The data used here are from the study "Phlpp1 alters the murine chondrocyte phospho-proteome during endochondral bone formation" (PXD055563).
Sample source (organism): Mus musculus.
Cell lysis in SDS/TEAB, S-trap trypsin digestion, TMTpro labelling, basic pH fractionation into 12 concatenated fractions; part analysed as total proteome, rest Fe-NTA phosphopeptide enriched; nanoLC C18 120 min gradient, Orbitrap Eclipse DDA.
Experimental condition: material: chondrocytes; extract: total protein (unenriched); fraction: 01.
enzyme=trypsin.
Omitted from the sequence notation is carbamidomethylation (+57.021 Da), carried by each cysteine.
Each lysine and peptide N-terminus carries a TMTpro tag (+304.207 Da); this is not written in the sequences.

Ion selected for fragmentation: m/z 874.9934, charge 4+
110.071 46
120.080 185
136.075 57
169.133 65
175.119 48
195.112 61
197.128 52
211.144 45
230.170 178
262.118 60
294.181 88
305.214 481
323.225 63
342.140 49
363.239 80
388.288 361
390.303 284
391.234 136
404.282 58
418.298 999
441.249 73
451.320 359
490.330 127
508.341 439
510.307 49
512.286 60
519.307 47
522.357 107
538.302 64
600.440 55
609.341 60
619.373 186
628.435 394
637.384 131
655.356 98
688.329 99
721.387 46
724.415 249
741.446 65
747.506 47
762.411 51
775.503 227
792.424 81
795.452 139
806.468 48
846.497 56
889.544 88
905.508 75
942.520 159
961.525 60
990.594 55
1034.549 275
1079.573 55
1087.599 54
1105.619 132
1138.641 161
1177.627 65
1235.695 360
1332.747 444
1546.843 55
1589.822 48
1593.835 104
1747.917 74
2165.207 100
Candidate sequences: {"IPLFNTDVDNLEGKPPPVFASEGK": "confident"}
Mods: only the fixed ones; Chemical formula: C142[13C]21H257N31[15N]6O46; Calculated monoisotopic mass: 3495.9435 Da; Matched intensity: 74%; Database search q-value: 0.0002; From protein: Pseudouridylate synthase 7 homolog (Pus7, Q91VU7); Protein positions: 595-618; Taxon: Mus musculus
Identified fragments:
ion	m/z
y(1)	451.320
y(2)	508.341
y(3)	637.384
y(4)	724.415
y(5)	795.452
y(6)	942.520
y(8)	1138.641
y(9)	1235.695
y(10)	1332.747
b(1)	418.298
b(3)	628.435
b(4)	775.503
b(5)	889.544
b(6)	990.594
b(7)	1105.619
b(11)	1546.843
b(14)	2165.207
y(2)-H2O	490.330
y(3)-H2O	619.373
y(9)-H2O^2+	609.341
a(1)	390.303
a(3)	600.440
a(4)	747.506
internal PV-CO	169.133
internal PP	195.112
internal PV	197.128
internal PL	211.144
internal FN	262.118
internal PPV	294.181
internal PPPV	391.234
internal PPVF	441.249
internal PPVFA	512.286
internal PPPVF	538.302
internal PLFNTD	688.329
immonium F	120.080
tag ion	305.214